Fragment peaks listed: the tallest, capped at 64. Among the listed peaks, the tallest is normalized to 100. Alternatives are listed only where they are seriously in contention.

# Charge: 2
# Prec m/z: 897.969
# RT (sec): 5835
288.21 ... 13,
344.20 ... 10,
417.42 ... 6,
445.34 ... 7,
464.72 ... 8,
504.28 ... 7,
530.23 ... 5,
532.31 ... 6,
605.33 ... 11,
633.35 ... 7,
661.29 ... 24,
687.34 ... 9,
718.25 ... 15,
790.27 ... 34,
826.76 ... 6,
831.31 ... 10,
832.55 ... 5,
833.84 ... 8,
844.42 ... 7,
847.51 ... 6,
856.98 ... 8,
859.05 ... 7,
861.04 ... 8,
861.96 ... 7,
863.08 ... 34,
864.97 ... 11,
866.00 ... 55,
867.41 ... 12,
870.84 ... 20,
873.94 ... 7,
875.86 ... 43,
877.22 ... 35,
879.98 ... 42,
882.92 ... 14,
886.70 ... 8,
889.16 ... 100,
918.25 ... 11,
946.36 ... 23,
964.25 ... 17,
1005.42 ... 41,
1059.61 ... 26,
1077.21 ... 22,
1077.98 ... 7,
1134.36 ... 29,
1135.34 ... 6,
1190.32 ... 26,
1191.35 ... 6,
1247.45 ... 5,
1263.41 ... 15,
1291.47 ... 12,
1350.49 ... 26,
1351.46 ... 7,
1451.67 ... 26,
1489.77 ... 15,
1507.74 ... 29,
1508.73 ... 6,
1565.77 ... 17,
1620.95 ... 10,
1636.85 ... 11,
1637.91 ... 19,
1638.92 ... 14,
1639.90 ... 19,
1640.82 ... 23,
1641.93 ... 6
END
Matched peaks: 288.21 y(2) +LR | 605.33 y(5) +TSE | 718.25 y(6) +L | 831.31 y(7) +L | 918.25 y(8) +S | 1005.42 y(9) +S | 1134.36 y(10) +E | 1263.41 y(11) +E | 1350.49 y(12) +S | 1451.67 y(13) +T | 344.20 b(1) +[TMT6plex]-N | 445.34 b(2) +T | 532.31 b(3) +S | 661.29 b(4) +E | 790.27 b(5) +E | 877.22 b(6) +S | 964.25 b(7) +S | 1077.21 b(8) +L | 1190.32 b(9) +L | 1291.47 b(10) +T | 1507.74 b(12) +SE | 859.05 b(6)-H2O | 946.36 b(7)-H2O | 633.35 a(4) | 889.16 precursor-H2O++ | 1135.34 y(10) 13C | 1191.35 b(9) 13C | 1351.46 y(12) 13C | 1508.73 b(12) 13C
Best hit: [TMT6plex]-NTSEESSLLTSELR - 0.99
Modified residues: a TMT 6/10/11-plex tag on the N-terminus | Molecular formula: C71[13C]4H128N19[15N]O30 | Calculated monoisotopic mass: 1793.9210 Da | Share of listed intensity explained: 53% | Source protein: Bromodomain adjacent to zinc finger domain protein 2B (BAZ2B, Q9UIF8) | Position in protein: 415-428 | Species: Homo sapiens | Neutral mass: 1793.923 Da | Order not fixed by the main ion series: S11-E12, L13-R14

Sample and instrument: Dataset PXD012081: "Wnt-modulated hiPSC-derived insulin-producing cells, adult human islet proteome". The sample comes from Homo sapiens. Digestion protease: trypsin. MS2 spectra: CID, acquired on Orbitrap Fusion. Fragment masses are of low resolution, good to about 0.5 m/z.